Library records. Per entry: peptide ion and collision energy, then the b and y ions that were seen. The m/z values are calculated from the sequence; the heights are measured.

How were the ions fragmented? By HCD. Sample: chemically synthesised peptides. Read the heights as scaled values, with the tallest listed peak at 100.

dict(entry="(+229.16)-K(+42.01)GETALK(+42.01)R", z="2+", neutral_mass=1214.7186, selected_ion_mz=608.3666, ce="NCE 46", peak_list={
    175.119: (100, "y1"),
    344.197: (5, "b4++"),
    345.224: (9, "y2"),
    400.276: (37, "b1"),
    457.297: (13, "b2"),
    458.309: (8, "y3"),
    529.346: (10, "y4"),
    586.340: (34, "b3"),
    630.393: (21, "y5"),
    687.387: (42, "b4"),
    758.425: (53, "b5"),
    759.436: (23, "y6"),
    816.457: (26, "y7"),
    871.509: (20, "b6")
})

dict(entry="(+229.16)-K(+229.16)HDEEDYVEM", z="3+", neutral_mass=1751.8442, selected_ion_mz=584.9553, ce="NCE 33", peak_list={
    150.058: (16, "y1"),
    279.101: (3, "y2"),
    362.747: (2, "b2++"),
    420.261: (13, "b3++"),
    484.782: (3, "b4++"),
    549.303: (5, "b5++"),
    587.428: (1, "b1"),
    606.817: (100, "b6++"),
    688.348: (64, "b7++"),
    737.883: (18, "b8++"),
    802.404: (10, "b9++")
})

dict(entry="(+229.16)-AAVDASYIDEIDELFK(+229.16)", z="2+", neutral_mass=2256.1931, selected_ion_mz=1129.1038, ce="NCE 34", peak_list={
    301.207: (28, "b1"),
    372.244: (47, "b2"),
    376.276: (65, "y1"),
    471.313: (32, "b3"),
    523.344: (35, "y2"),
    586.340: (100, "b4"),
    636.428: (19, "y3"),
    657.377: (34, "b5"),
    744.409: (33, "b6"),
    765.471: (49, "y4"),
    880.498: (18, "y5"),
    907.472: (16, "b7"),
    993.582: (17, "y6"),
    1020.556: (17, "b8"),
    1122.624: (24, "y7"),
    1135.583: (32, "b9"),
    1237.651: (21, "y8"),
    1264.626: (18, "b10"),
    1350.735: (13, "y9"),
    1492.737: (19, "b12"),
    1671.868: (14, "y12")
})

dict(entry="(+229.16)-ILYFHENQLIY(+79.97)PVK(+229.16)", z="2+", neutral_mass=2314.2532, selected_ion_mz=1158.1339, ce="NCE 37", peak_list={
    343.254: (47, "b1"),
    376.276: (82, "y1"),
    456.338: (44, "b2"),
    572.397: (100, "y3"),
    619.402: (40, "b3"),
    637.840: (24, "b8++"),
    694.382: (9, "b9++"),
    766.470: (36, "b4"),
    815.427: (31, "y4"),
    903.529: (14, "b5"),
    928.511: (11, "y5"),
    1032.572: (12, "b6"),
    1274.673: (23, "b8"),
    1387.757: (22, "b9")
})

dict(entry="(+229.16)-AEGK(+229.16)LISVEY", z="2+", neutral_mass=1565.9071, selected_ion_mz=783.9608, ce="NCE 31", peak_list={
    182.081: (2, "y1"),
    301.207: (12, "b1"),
    311.124: (3, "y2"),
    430.250: (18, "b2"),
    479.310: (42, "b5++"),
    487.271: (3, "b3"),
    535.852: (82, "b6++"),
    579.368: (100, "b7++"),
    628.903: (59, "b8++"),
    693.424: (98, "b9++"),
    844.529: (3, "b4"),
    957.613: (5, "b5"),
    1070.697: (4, "b6"),
    1080.650: (1, "y7"),
    1137.672: (5, "y8"),
    1157.729: (3, "b7"),
    1266.714: (4, "y9")
})